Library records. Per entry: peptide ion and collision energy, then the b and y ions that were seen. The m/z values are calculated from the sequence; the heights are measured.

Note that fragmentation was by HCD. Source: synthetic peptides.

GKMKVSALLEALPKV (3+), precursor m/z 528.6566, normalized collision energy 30
118.086 | 8 = y1,
186.124 | 10 = b2,
246.181 | 10 = y2,
317.164 | 2 = b3,
343.234 | 100 = y3,
351.702 | 3 = b7(2+),
385.245 | 12 = y7(2+),
408.244 | 19 = b8(2+),
441.787 | 1 = y8(2+),
445.259 | 4 = b4,
456.318 | 16 = y4,
464.786 | 12 = b9(2+),
527.355 | 40 = y5,
529.307 | 17 = b10(2+),
544.328 | 5 = b5,
564.826 | 11 = b11(2+),
621.368 | 3 = b12(2+),
631.360 | 5 = b6,
634.403 | 2 = y12(2+),
656.398 | 57 = y6,
699.923 | 3 = y13(2+),
702.397 | 20 = b7,
769.482 | 28 = y7,
815.481 | 57 = b8,
882.566 | 2 = y8,
928.565 | 11 = b9,
1040.635 | 1 = y10,
1057.607 | 2 = b10,
1128.645 | 3 = b11,
1139.703 | 2 = y11,
1241.729 | 1 = b12

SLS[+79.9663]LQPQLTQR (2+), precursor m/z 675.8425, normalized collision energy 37
175.119 | 6 = y1,
201.123 | 7 = b2,
303.178 | 2 = y2,
368.122 | 3 = b3,
371.714 | 4 = y6(2+),
404.225 | 6 = y3,
517.309 | 5 = y4,
645.368 | 4 = y5,
742.421 | 100 = y6,
870.479 | 14 = y7,
983.563 | 5 = y8

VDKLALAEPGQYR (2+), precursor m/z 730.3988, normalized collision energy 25
175.119 | 4 = y1,
215.103 | 2 = b2,
338.182 | 4 = y2,
343.198 | 19 = b3,
456.282 | 39 = b4,
523.262 | 2 = y4,
527.319 | 43 = b5,
620.315 | 92 = y5,
623.351 | 46 = y11(2+),
640.403 | 50 = b6,
680.865 | 10 = y12(2+),
711.440 | 33 = b7,
749.358 | 56 = y6,
820.395 | 100 = y7,
840.483 | 40 = b8,
933.479 | 70 = y8,
1004.516 | 84 = y9,
1117.600 | 36 = y10,
1122.615 | 2 = b11,
1285.679 | 2 = b12

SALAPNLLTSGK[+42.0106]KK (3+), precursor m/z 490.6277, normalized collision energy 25
147.113 | 3 = y1,
159.076 | 18 = b2,
272.160 | 11 = b3,
343.198 | 6 = b4,
515.816 | 2 = y9(2+),
564.343 | 100 = y10(2+),
589.367 | 2 = y5,
599.861 | 58 = y11(2+),
656.403 | 73 = y12(2+),
690.414 | 6 = y6,
691.922 | 2 = y13(2+),
803.499 | 4 = y7,
916.583 | 2 = y8,
1030.625 | 1 = y9,
1127.678 | 2 = y10

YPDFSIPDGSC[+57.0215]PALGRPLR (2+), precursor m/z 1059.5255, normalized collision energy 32
175.119 | 18 = y1,
376.150 | 12 = b3,
385.256 | 16 = y3,
523.219 | 9 = b4,
592.322 | 89 = y11(2+),
610.251 | 7 = b5,
698.362 | 26 = y13(2+),
723.335 | 5 = b6,
754.904 | 8 = y14(2+),
871.954 | 100 = y16(2+),
929.467 | 18 = y17(2+),
935.415 | 16 = b8,
977.994 | 7 = y18(2+),
1126.615 | 4 = y10,
1183.636 | 34 = y11,
1395.716 | 18 = y13

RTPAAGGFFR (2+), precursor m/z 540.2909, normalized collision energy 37
175.119 | 71 = y1,
249.145 | 1 = b5(2+),
258.156 | 15 = b2,
277.656 | 6 = b6(2+),
306.167 | 7 = b7(2+),
322.187 | 6 = y2,
411.716 | 15 = y8(2+),
426.246 | 5 = b4,
453.235 | 3 = b9(2+),
462.240 | 2 = y9(2+),
497.283 | 6 = b5,
526.277 | 4 = y4,
554.305 | 5 = b6,
583.299 | 16 = y5,
611.326 | 37 = b7,
654.336 | 25 = y6,
725.373 | 24 = y7,
758.394 | 38 = b8,
822.426 | 100 = y8,
905.463 | 16 = b9,
923.473 | 39 = y9

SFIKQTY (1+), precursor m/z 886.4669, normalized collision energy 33
182.081 | 17 = y1,
235.108 | 100 = b2,
348.192 | 29 = b3,
411.187 | 11 = y3,
476.287 | 5 = b4,
539.282 | 45 = y4,
604.345 | 73 = b5,
652.366 | 9 = y5,
705.393 | 29 = b6

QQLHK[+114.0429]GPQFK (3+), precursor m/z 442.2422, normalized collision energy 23
147.113 | 18 = y1,
254.137 | 3 = b4(2+),
257.124 | 12 = b2,
260.150 | 5 = y4(2+),
288.661 | 4 = y5(2+),
294.181 | 20 = y2,
370.208 | 3 = b3,
375.206 | 5 = b5(2+),
403.717 | 3 = b6(2+),
409.730 | 56 = y6(2+),
422.240 | 5 = y3,
452.243 | 6 = b7(2+),
478.259 | 64 = y7(2+),
507.267 | 20 = b4,
516.273 | 2 = b8(2+),
519.293 | 38 = y4,
534.801 | 100 = y8(2+),
576.314 | 55 = y5,
589.807 | 19 = b9(2+),
598.830 | 23 = y9(2+),
818.452 | 16 = y6

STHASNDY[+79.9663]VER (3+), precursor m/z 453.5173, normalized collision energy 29
175.119 | 38 = y1,
189.087 | 1 = b2,
202.119 | 7 = y3(2+),
299.633 | 1 = b6(2+),
304.162 | 100 = y2,
326.146 | 16 = b3,
357.146 | 5 = b7(2+),
381.147 | 11 = y5(2+),
397.183 | 18 = b4,
403.230 | 95 = y3,
478.661 | 1 = b8(2+),
484.215 | 12 = b5,
598.258 | 10 = b6,
646.260 | 49 = y4,
713.285 | 35 = b7,
761.287 | 17 = y5,
956.315 | 9 = b8